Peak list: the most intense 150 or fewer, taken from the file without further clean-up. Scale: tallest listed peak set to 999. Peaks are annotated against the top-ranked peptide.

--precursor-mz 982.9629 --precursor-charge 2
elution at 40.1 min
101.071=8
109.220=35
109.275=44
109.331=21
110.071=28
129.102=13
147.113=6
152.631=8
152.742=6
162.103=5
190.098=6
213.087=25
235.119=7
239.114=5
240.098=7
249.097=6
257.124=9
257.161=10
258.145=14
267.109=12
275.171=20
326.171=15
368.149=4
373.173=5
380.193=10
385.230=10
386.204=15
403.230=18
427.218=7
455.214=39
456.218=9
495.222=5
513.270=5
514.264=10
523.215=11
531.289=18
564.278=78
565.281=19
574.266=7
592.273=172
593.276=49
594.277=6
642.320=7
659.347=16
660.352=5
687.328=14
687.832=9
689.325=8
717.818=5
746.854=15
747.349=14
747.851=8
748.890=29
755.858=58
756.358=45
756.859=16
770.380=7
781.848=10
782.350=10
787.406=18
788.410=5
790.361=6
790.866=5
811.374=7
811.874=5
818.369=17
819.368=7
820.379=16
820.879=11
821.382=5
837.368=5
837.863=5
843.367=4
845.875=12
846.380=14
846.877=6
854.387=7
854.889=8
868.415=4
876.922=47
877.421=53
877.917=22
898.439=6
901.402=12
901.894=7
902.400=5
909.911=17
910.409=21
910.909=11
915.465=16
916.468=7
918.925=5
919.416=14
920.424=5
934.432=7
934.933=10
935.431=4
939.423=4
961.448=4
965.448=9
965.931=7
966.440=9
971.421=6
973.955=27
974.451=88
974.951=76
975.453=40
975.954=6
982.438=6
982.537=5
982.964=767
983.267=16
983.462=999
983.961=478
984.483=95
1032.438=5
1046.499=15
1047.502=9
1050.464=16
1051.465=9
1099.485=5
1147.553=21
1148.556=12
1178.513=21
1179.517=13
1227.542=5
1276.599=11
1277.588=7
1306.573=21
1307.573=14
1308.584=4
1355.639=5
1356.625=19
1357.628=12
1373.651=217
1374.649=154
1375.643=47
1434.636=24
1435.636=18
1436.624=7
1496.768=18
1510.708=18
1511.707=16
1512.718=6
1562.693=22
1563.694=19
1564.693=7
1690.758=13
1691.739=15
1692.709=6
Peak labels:
ion	m/z
immonium Q	101.07
immonium H	110.07
y1-H2O	129.10
y1	147.11
b2	213.09
int(HP)	235.12
int(EH-CO)	239.11
int(EH-H2O)	249.10
int(QQ)	257.12
y2-H2O	257.16
y2-NH3	258.15
int(EH)	267.11
y2	275.17
b3	326.17
int(IEH)	380.19
y3-NH3	386.20
y3	403.23
a4	427.22
b4	455.21
b4 iso1	456.22
int(DIEH)	495.22
y4-NH3	514.26
y4	531.29
a5	564.28
a5 iso1	565.28
b5-H2O	574.27
b5	592.27
b5 iso1	593.28
b5 iso2	594.28
y5-NH3	642.32
y5	659.35
y5 iso1	660.35
y11++	687.33
y11++ iso1	687.83
b6	689.33
b12++	717.82
y12-H2O++	746.85
y12-H2O++ iso1	747.35
y12-H2O++ iso2	747.85
y12++	755.86
y12++ iso1	756.36
y12++ iso2	756.86
y6-NH3	770.38
b13++	781.85
b13++ iso1	782.35
y6	787.41
y6 iso1	788.41
y13-H2O++	811.37
y13-H2O++ iso1	811.87
b7	818.37
b7 iso1	819.37
y13++	820.38
y13++ iso1	820.88
y13++ iso2	821.38
b14-NH3++	837.37
b14-NH3++ iso1	837.86
b14++	845.88
b14++ iso1	846.38
b14++ iso2	846.88
y14-NH3++	868.42
y14++	876.92
y14++ iso1	877.42
y14++ iso2	877.92
y7-NH3	898.44
b8-H2O	901.40
b8-H2O iso1	902.40
b15++	909.91
b15++ iso1	910.41
b15++ iso2	910.91
y7	915.47
y7 iso1	916.47
b8	919.42
b8 iso1	920.42
y15++	934.43
y15++ iso1	934.93
y15++ iso2	935.43
precursor-H2O++	973.96
precursor-NH3++	974.45
precursor-NH3++ iso1	974.95
precursor-NH3++ iso2	975.45
precursor-NH3++ iso3	975.95
precursor++	982.96
precursor++ iso1	983.46
precursor++ iso2	983.96
b9-H2O	1032.44
y8	1046.50
y8 iso1	1047.50
b9	1050.46
b9 iso1	1051.47
y9	1147.55
y9 iso1	1148.56
b10	1178.51
b10 iso1	1179.52
y10	1276.60
b11	1306.57
b11 iso1	1307.57
b11 iso2	1308.58
y11-H2O	1355.64
y11-NH3	1356.63
y11-NH3 iso1	1357.63
y11	1373.65
y11 iso1	1374.65
y11 iso2	1375.64
b12	1434.64
b12 iso1	1435.64
y12	1510.71
y12 iso1	1511.71
y12 iso2	1512.72
b13	1562.69
b13 iso1	1563.69
b13 iso2	1564.69
b14	1690.76
Peptide call: PDIEHPETMQQQQQQK [0.99]
Theoretical neutral mass: 1963.9058 Da | Error: +2.8 ppm | Explained intensity: 91% | Cleavages seen: 15 of 15 | Precursor neutral mass: 1963.911 Da

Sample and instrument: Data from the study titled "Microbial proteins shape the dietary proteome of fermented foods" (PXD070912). Metaproteomic survey of 17 fermented foods, each analysed in triplicate, to measure how much microbial protein contributes to the food proteome. This subset holds three tempeh runs. Bead-beating lysis in 5% SDS, S-Trap digestion with trypsin, 1 µg peptides on 75 cm PepMap C18 nanoLC, 140 min gradient, Orbitrap Exploris 480 DDA top-15. Sample details: material: tempeh; extract: SDS lysate, S-Trap tryptic peptides. The enzyme used for digestion was trypsin. For these measurements the instrument was Orbitrap Exploris 480 and fragmentation was done by HCD.